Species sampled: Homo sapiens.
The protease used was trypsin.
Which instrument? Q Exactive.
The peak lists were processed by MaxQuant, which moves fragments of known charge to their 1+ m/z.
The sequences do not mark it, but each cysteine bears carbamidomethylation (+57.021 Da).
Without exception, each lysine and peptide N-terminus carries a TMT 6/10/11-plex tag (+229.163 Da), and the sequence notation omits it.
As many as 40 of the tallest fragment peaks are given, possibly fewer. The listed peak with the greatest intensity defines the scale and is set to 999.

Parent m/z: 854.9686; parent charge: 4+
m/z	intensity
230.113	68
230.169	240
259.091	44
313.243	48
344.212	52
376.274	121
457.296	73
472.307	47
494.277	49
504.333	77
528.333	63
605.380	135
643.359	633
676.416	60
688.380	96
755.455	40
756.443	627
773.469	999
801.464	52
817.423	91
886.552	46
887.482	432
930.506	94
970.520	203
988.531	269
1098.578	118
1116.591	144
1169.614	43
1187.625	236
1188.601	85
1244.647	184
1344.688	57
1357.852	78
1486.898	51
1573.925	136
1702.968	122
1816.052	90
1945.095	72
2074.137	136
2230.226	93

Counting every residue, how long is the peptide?
25 residues long.

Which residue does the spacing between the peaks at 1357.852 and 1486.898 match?
The distance between the peaks is 129.046, which fits the residue mass of glutamate (E), 129.043.

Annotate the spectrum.
- y1 +K, 376.27
- y2 +Q, 504.33
- y3 +T, 605.38
- y4 +A, 676.42
- y5 +P, 773.47
- y6 +I, 886.55
- y8 +NK, 1357.85
- y9 +E, 1486.90
- y10 +S, 1573.93
- y11 +E, 1702.97
- y12 +L, 1816.05
- y13 +E, 1945.10
- y14 +E, 2074.14
- y16 +GV, 2230.23
- b1 +N, 344.21
- b2 +I, 457.30
- b3 +A, 528.33
- b4 +D, 643.36
- b5 +L, 756.44
- b6 +M, 887.48
- b7 +T, 988.53
- b8 +Q, 1116.59
- b9 +A, 1187.63
- b10 +G, 1244.65
- y5-H2O, 755.46
- b7-H2O, 970.52
- b8-H2O, 1098.58
- b9-H2O, 1169.61
- int(TQ), 230.11
- int(EE), 259.09
- int(NK), 472.31
- int(SENK), 688.38
- intact tag, 230.17

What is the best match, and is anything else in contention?
NIADLMTQAGVEELESENKIPATQK (prob. 0.99)

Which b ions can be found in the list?
b1, b2, b3, b4, b5, b6, b7, b8, b9 and b10.

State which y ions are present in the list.
y1, y2, y3, y4, y5, y6, y8, y9, y10, y11, y12, y13, y14 and y16.

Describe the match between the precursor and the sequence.
Calculated m/z 854.9692 implies an error of -0.7 ppm.